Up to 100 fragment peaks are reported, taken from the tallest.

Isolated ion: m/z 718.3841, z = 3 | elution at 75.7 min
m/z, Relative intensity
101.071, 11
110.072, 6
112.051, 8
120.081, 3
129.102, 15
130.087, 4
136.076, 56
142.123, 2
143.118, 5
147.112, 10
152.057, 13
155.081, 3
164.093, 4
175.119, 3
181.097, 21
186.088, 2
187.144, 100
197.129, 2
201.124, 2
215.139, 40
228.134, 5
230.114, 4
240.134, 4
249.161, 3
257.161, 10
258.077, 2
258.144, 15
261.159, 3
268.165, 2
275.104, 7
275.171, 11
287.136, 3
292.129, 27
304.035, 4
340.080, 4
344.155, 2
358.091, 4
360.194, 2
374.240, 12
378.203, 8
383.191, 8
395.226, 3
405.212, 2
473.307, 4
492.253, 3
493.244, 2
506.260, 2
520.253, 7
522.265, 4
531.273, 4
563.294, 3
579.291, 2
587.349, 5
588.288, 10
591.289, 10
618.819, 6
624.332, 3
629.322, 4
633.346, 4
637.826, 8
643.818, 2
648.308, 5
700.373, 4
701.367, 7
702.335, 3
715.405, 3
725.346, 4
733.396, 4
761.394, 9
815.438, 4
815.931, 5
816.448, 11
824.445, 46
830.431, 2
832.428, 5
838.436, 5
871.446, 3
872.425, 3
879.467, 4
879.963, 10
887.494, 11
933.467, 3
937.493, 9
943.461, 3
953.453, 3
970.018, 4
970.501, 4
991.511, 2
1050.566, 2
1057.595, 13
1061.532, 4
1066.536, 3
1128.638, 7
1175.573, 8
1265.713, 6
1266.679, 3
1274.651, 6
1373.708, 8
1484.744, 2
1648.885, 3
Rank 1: TLYQPGLDHAGIATQNVVQK, high
Modifications: none | Chemical formula: C95H153N27O30 | Precursor error: +1.3 ppm | Explained intensity: 64% | Backbone bonds with an ion: 14 of 19 | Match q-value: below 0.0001 | Taxon: Helicobacter cinaedi | Measured neutral mass: 2152.130 Da | Residues whose order the peaks leave open: T1-L2, P5-D8, G11-I12
Marked peaks: Imm-Q at 101.071, Imm-H at 110.072, y1-H2O at 129.102, y1-NH3 at 130.087, Imm-Y at 136.076, y1 at 147.112, int PG at 155.081, a2 at 187.144, b2-H2O at 197.129, b2 at 215.139, int VQ at 228.134, int TQ at 230.114, y2-H2O at 257.161, y2-NH3 at 258.144, int PGL at 268.165, y2 at 275.171, int YQ at 292.129, int TQN at 344.155, b3-H2O at 360.194, y3 at 374.240, b3 at 378.203, int PGLD at 383.191, int LYQ at 405.212, y4 at 473.307, b4 at 506.260, int PGLDH at 520.253, y5 at 587.349, int PGLDHA at 591.289, y12^2 at 633.346, y6 at 715.405, y16-H2O^2 at 815.438, y16-NH3^2 at 815.931, y7 at 816.448, y16^2 at 824.445, y17-H2O^2 at 879.467, y17-NH3^2 at 879.963, y8 at 887.494, y10 at 1057.595, y11 at 1128.638

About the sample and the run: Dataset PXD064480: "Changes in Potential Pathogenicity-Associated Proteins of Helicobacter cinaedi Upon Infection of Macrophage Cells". organism=Helicobacter cinaedi CCUG 18818 = ATCC BAA-847. Recorded for this sample: strain: ATCC BAA-847. Protease used: trypsin. The mass spectrometer used for acquisition was Q Exactive HF.